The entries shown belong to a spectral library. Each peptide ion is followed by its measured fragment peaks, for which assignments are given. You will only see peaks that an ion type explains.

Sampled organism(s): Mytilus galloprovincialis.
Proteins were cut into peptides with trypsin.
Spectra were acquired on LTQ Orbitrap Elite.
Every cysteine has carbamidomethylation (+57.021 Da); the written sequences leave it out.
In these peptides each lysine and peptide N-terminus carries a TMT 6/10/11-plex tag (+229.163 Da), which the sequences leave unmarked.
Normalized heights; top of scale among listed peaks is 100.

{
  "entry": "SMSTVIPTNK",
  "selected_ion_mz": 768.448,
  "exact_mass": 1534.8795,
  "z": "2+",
  "peak_list": [[230.170, 50, "whole tag"], [317.202, 8, "b1"], [376.275, 6, "y1"], [490.317, 9, "y2"], [591.365, 6, "y3"], [618.308, 9, "b4-H2O"], [636.321, 35, "b4"], [688.419, 100, "y4"], [707.392, 13, "a5"], [717.375, 11, "b5-H2O"], [735.390, 66, "b5"], [801.498, 13, "y5"], [848.474, 47, "b6"]]
}
How sure: very high